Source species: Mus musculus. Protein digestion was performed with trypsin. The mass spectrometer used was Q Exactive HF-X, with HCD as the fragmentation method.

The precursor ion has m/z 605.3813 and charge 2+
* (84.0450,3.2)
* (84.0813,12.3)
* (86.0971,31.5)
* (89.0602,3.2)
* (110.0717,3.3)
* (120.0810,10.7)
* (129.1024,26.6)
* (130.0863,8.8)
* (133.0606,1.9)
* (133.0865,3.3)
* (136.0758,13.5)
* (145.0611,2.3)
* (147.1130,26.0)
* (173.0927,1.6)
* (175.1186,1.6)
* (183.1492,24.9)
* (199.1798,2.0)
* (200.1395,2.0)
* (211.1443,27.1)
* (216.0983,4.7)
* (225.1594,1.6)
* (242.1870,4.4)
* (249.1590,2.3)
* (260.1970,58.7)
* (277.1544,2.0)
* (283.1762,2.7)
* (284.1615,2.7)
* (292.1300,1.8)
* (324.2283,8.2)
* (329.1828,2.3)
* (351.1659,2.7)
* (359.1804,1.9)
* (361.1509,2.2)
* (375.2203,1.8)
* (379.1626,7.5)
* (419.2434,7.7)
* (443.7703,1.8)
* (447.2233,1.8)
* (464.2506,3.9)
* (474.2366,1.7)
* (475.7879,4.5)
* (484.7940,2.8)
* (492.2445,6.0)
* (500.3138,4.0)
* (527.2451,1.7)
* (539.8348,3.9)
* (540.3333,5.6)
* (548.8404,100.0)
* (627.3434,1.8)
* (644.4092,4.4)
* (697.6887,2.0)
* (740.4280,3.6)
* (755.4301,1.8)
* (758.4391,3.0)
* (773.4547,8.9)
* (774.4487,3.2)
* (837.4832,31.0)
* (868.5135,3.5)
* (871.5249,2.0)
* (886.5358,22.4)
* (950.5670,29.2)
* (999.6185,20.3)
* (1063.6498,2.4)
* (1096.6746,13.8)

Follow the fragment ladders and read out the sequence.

Neutral precursor mass: 1208.748 Da, from m/z 605.3813 at charge 2+.

y-ion ladder, read starting at the C-terminus, from H2O plus a proton (19.018):
y1 147.1130: +128.0952 = K
y2 260.1970: +113.0840 = L/I
y3 375.2203: +115.0233 = D
y5 644.4092: +269.1889 = a gap that fits L/I + R (order open)
y6 773.4547: +129.0455 = E
y7 886.5358: +113.0811 = L/I
y8 999.6185: +113.0827 = L/I
y9 1096.6746: +97.0561 = P
Remaining mass between the last y ion and MH+: 113.08 = L/I

Reading the b ions from the N-terminus, with a proton (1.007) as the start:
b2 211.1443: +210.1370 = a gap that fits L/I + P (order open)
b3 324.2283: +113.0840 = L/I
b? 950.5670: +626.3387 = a gap that this step does not resolve
b? 1063.6498: +113.0828 = L/I
From the last b ion up to MH+ less water: 128.09 = K

What the steps support is LPLLE(269.1889 Da)DLK; they leave the rest open. I and L are not distinguished.

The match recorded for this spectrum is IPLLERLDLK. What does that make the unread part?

RL accounts for the 269.1889 gap (calc. 269.185).
Peptide mass: 1208.749 Da (calculated).

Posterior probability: 99%
Ion assignments: 84.0450 -> imm E-H2O | 84.0813 -> imm K-NH3 | 86.0971 -> imm L/I | 129.1024 -> y1-H2O | 130.0863 -> y1-NH3 | 147.1130 -> y1 | 183.1492 -> a2 | 211.1443 -> b2 | 242.1870 -> y2-H2O | 260.1970 -> y2 | 324.2283 -> b3 | 375.2203 -> y3 | 443.7703 -> y7++ | 475.7879 -> b8++ | 500.3138 -> y8++ | 539.8348 -> y9-H2O++ | 548.8404 -> y9++ | 644.4092 -> y5 | 773.4547 -> y6 | 886.5358 -> y7 | 950.5670 -> b8 | 999.6185 -> y8 | 1063.6498 -> b9 | 1096.6746 -> y9